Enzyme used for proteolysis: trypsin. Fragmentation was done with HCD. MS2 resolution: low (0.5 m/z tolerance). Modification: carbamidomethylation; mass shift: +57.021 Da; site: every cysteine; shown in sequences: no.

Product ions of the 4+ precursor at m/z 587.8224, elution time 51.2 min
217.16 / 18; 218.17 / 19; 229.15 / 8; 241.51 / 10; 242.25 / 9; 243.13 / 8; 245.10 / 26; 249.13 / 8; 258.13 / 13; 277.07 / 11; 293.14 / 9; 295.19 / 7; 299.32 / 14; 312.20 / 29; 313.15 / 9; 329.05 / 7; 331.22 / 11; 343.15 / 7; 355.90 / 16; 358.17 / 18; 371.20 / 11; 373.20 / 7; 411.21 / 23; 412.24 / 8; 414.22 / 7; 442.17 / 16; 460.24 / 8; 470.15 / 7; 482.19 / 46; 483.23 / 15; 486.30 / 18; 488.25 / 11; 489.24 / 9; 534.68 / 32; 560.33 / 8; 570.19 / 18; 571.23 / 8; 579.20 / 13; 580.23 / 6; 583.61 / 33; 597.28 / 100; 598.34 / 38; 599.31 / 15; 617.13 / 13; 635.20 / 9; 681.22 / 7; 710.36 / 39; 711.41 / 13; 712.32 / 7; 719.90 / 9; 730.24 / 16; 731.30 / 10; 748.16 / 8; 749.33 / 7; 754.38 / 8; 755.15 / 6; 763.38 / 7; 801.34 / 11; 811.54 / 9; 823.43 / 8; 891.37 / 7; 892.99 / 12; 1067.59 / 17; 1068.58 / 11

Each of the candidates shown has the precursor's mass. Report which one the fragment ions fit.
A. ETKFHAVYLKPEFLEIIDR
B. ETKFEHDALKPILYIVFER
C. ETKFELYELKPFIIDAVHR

C
b and y ions matched: 3 for A, 7 for B and 18 for C.

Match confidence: 0.99
What each peak is: y2-NH3 295.19, y5(2+) 299.32, y2 312.20, a3 331.22, y6(2+) 355.90, y3 411.21, y4 482.19, y4 iso1 483.23, b4-H2O 488.25, y9(2+) or y13(3+) 534.68, p-H2O(4+) 583.61, y5 597.28, b5 635.20, y6 710.36, y6 iso1 711.41, b12-H2O(2+) 754.38, b12(2+) 763.38, y7 823.43, y9 1067.59, y9 iso1 1068.58